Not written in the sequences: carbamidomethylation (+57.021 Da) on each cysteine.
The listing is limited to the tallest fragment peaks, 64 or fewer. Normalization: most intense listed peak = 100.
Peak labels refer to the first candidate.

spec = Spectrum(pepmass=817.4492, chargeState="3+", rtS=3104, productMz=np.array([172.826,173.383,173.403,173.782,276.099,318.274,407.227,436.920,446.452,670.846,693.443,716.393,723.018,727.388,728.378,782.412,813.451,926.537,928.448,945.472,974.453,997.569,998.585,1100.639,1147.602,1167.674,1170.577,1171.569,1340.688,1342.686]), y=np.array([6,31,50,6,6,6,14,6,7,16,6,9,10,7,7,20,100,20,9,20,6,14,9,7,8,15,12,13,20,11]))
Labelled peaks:
y6 716.393
y7 813.451
y7++ 407.227
y8 926.537
y9 997.569
y11 1167.674
b8 782.412
b9 945.472
b11 1170.577
b13 1340.688
b9-NH3 928.448
Proposed peptide: LGTDGPQLYPQIGLALPADLLER
Estimated confidence: strong, 90%
Mods: none
Chemical formula: C111H180N28O34
Precursor mass error: +1.7 ppm
Matched intensity: 54%
Bond coverage: 9 of 22
Protein: Multifunctional fusion protein (miaA, A0A0D8FYH2)
Protein's organism: Ferrimicrobium acidiphilum
Neutral mass: 2449.326 Da

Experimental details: Source organism: Ferrimicrobium acidiphilum DSM 19497. The protein sample was treated with trypsin for digestion. MS instrument: Orbitrap Fusion | fragmentation: HCD.